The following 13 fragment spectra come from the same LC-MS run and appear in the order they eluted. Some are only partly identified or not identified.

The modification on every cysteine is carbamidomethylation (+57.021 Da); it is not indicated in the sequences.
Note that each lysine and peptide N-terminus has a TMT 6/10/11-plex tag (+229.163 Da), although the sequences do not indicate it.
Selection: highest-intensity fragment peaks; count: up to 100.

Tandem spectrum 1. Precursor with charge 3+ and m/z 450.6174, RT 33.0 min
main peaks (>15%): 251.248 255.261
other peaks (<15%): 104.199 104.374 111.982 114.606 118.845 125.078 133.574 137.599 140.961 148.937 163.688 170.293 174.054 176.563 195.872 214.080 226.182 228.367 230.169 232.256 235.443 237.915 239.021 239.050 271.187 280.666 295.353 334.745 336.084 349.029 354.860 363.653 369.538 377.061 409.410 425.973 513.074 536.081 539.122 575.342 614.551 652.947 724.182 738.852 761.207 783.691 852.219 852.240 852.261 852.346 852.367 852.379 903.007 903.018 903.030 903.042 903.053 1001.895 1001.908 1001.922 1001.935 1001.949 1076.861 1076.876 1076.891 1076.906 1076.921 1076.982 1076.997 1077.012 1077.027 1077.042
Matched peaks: none
Putative peptide: not identified

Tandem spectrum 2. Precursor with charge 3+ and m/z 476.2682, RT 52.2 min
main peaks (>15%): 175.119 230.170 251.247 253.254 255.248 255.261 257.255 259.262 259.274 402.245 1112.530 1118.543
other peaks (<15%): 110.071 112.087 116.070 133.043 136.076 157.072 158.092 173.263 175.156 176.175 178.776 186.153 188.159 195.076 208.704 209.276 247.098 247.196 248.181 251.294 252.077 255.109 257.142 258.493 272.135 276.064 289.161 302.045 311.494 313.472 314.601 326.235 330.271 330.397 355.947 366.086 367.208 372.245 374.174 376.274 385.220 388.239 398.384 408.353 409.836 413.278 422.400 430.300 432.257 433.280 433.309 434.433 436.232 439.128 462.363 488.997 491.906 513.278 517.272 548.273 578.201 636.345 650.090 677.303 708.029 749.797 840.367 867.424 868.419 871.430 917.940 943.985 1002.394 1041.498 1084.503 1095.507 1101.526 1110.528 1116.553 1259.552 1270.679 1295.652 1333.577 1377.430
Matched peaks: y1 +R (175.119), y2 +N (289.161), y3 +L (402.245), y4 +D (517.272), y5 +C (677.303), y6 +Y (840.367), b4++ (513.278), y1-NH3 (158.092), y2-NH3 (272.135), y3-NH3 (385.220), Imm-R-NH3 (112.087), Imm-C(cam) (133.043), Imm-Y (136.076), cleaved tag (230.170)
Putative peptide: KYCDLNR
Estimated confidence: probable, 90%

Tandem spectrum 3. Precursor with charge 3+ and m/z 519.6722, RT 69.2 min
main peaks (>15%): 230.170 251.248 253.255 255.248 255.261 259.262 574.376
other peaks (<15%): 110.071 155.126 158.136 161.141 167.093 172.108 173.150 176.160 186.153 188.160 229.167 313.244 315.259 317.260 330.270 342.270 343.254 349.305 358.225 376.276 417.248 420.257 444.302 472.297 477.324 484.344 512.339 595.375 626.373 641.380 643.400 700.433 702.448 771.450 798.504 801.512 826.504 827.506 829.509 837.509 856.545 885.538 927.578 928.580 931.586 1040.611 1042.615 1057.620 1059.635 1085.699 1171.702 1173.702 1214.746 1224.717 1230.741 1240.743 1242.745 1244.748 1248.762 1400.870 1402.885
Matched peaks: y1 +K (376.276), y2 +T (477.324), y3 +P (574.376), y6 +PGK (1085.699), y7 +E (1214.746), b1 +I (343.254), b2 +E (472.297), b4 +PG (626.373), a1 (315.259), a2 (444.302), cleaved tag (230.170)
Putative peptide: IEPGKPTK
Estimated confidence: probable, 85%

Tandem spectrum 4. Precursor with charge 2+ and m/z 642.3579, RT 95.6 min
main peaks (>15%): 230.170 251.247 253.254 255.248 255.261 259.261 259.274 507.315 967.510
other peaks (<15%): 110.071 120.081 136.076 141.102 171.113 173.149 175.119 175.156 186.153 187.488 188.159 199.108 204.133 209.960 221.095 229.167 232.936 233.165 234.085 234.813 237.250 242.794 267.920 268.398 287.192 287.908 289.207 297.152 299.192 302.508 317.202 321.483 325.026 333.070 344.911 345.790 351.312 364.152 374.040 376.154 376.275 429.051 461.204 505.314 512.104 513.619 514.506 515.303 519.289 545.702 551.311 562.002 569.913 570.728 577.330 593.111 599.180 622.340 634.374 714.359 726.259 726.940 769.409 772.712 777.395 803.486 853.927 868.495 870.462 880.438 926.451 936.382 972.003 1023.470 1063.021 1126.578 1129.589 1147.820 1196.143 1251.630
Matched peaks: y1 +K (376.275), y2 +M (507.315), y3 +D (622.340), y4 +F (769.409), y5 +T (870.462), y6 +P (967.510), b1 +S (317.202), b3 +PT (515.303), b5 +FD (777.395), a1 (289.207), Imm-F (120.081), cleaved tag (230.170)
Putative peptide: SPTFDMK
Estimated confidence: probable, 90%

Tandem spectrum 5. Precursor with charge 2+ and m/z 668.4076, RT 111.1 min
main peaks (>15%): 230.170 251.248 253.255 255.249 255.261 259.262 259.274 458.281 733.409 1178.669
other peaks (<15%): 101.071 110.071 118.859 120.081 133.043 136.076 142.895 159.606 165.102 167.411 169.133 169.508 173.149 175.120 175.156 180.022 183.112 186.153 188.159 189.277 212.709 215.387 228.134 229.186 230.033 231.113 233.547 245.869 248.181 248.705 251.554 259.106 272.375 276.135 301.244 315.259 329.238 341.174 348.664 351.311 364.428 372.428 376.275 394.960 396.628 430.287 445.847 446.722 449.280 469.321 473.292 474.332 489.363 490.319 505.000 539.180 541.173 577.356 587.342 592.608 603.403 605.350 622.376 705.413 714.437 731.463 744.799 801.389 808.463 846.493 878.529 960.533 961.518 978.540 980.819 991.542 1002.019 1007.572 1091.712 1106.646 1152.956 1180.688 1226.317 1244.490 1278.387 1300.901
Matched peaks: y1 +K (376.275), y2 +N (490.319), y3 +I (603.403), y4 +Q (731.463), y5 +F (878.529), y6 +E (1007.572), b1 +V (329.238), b2 +E (458.281), b3 +F (605.350), b4 +Q (733.409), b5 +I (846.493), b6 +N (960.533), y2-NH3 (473.292), y4-NH3 (714.437), b3-H2O (587.342), a1 (301.244), a2 (430.287), a3 (577.356), a4 (705.413), Imm-Q (101.071), Imm-F (120.081), cleaved tag (230.170)
Putative peptide: VEFQINK
Estimated confidence: probable, 85%

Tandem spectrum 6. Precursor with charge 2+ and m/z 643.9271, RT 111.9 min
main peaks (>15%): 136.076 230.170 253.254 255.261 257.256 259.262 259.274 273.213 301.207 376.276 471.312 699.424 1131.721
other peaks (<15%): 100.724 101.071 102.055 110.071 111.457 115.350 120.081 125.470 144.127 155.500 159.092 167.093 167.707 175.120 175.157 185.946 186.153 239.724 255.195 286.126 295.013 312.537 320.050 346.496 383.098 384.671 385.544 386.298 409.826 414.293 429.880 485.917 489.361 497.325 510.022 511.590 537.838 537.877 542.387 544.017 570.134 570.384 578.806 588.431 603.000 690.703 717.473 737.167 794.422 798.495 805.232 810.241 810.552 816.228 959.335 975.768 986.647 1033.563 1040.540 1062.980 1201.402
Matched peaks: y1 +K (376.276), y2 +I (489.361), y3 +V (588.431), y4 +E (717.473), y7 +IGV (986.647), b1 +A (301.207), b2 +I (414.293), b3 +G (471.312), b4 +V (570.384), b5 +E (699.424), b6 +V (798.495), a1 (273.213), a2 (386.298), a4 (542.387), Imm-E (102.055), cleaved tag (230.170)
Putative peptide: AIGVEVIK
Estimated confidence: probable, 90%

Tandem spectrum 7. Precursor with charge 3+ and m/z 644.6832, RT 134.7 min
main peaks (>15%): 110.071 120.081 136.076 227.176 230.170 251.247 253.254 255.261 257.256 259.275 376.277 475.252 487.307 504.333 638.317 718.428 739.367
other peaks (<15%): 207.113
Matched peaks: y1 +K (376.277), y2 +Q (504.333), y4 +DV (718.428), b2 +NM (475.252), b3 +Y (638.317), b4 +T (739.367), y2-NH3 (487.307), Imm-F (120.081), Imm-Y (136.076), cleaved tag (230.170)
Putative peptide: NMYTISFQDVQK
Estimated confidence: probable, 95%

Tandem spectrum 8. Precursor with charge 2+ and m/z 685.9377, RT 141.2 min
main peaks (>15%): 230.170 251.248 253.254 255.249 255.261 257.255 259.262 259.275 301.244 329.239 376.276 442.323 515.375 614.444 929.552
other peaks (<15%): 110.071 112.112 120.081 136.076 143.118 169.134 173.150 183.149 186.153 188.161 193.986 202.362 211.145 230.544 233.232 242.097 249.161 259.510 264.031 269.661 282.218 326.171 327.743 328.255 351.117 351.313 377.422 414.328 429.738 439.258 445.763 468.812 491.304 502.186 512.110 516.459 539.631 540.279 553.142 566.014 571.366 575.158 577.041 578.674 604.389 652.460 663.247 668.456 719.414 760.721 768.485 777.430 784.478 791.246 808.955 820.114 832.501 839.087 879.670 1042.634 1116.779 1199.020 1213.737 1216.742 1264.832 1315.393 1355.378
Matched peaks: y1 +K (376.276), y2 +D (491.304), y3 +L (604.389), y4 +D (719.414), y5 +L (832.501), y6 +P (929.552), y7 +L (1042.634), b1 +V (329.239), b2 +L (442.323), b4 +PL (652.460), a1 (301.244), a2 (414.328), cleaved tag (230.170)
Putative peptide: VLPLDLDK
Estimated confidence: probable, 95%

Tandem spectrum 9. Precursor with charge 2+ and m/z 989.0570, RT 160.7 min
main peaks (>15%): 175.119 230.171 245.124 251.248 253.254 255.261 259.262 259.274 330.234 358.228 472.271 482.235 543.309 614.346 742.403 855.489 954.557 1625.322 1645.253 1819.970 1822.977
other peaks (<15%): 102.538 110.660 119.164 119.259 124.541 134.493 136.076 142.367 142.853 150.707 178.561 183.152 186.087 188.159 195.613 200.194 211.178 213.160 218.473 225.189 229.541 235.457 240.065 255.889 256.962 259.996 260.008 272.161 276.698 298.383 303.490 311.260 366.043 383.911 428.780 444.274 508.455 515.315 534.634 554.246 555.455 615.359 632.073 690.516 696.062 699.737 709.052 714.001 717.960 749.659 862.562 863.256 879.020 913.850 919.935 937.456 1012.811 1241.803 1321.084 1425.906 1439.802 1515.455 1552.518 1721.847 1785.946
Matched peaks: y1 +R (175.119), y4 +GYS (482.235), b1 +Q (358.228), b2 +N (472.271), b3 +A (543.309), b4 +A (614.346), b5 +Q (742.403), b6 +I (855.489), b7 +V (954.557), y2-NH3 (245.124), b15-NH3 (1785.946), a1 (330.234), a2 (444.274), a3 (515.315), Imm-Y (136.076), cleaved tag (230.171)
Putative peptide: QNAAQIVIVLTDGYSR
Estimated confidence: secure, 99%

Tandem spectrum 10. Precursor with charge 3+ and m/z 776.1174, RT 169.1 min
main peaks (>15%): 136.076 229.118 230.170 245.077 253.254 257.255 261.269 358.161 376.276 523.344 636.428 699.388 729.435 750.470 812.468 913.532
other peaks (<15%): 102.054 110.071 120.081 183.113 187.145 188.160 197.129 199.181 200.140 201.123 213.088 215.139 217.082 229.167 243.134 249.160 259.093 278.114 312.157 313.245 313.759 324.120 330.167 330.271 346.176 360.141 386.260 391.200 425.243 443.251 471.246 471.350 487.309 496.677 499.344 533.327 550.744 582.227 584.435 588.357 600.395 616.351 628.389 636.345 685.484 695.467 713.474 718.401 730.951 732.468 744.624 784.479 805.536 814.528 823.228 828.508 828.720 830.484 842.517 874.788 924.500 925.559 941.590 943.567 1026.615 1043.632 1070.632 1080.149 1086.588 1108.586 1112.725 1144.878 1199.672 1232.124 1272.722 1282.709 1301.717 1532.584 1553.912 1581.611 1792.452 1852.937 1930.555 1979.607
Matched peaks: none
Putative peptide: unknown

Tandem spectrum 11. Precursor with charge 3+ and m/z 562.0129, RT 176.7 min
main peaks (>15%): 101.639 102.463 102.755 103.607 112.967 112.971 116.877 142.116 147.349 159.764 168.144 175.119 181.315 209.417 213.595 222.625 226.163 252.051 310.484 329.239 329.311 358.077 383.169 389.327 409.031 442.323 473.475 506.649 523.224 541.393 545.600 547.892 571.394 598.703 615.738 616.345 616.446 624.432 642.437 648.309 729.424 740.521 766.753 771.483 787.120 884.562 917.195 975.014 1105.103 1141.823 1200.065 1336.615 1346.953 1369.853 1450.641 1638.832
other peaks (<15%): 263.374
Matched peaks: y1 +R (175.119), y5 (616.345), y6 +L (729.424), b1 +V (329.239), b2 +I (442.323), b3 +V (541.393), b4 +T (642.437), b5 +E (771.483), b6 +L (884.562), b4-H2O (624.432)
Putative peptide: VIVTELALVVQDR
Estimated confidence: secure, 99%

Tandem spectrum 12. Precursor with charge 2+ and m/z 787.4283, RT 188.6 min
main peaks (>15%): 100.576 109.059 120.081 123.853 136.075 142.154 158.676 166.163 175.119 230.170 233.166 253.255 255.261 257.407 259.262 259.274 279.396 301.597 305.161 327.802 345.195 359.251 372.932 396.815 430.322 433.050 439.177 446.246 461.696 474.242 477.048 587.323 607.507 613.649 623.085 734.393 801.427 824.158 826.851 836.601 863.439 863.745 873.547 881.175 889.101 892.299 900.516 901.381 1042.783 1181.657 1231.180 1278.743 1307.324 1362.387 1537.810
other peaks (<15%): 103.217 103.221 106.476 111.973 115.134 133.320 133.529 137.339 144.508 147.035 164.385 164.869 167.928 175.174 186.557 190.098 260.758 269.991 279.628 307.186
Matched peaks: y1 +R (175.119), b1 +D (345.195), b2 +E (474.242), b3 +I (587.323), b4 +F (734.393), b5 +E (863.439), y2-NH3 (305.161), a2 (446.246), Imm-F (120.081), Imm-Y (136.075), cleaved tag (230.170)
Putative peptide: DEIFEYIIFR
Estimated confidence: favoured, 70%

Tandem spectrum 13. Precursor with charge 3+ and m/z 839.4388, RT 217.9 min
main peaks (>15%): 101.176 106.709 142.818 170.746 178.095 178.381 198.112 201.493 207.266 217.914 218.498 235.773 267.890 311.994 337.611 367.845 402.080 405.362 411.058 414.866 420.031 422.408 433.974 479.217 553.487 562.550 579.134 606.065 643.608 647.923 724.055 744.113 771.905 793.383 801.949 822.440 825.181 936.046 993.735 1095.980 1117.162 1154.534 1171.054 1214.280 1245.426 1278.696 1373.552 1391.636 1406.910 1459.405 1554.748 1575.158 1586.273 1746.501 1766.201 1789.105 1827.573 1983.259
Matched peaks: none
Putative peptide: not identified

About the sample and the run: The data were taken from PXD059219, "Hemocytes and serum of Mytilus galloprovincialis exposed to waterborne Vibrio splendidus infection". Biological source: Mytilus galloprovincialis. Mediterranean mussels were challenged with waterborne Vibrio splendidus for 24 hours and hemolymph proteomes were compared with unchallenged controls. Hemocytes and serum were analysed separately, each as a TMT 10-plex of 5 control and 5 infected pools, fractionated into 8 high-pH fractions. Conditions of this sample: run type: fraction series; material: hemocytes; tmt mix: 5 control and 5 Vibrio splendidus infected pools; fraction: high pH fraction 6. Digestion enzyme: trypsin. MS used: LTQ Orbitrap Elite.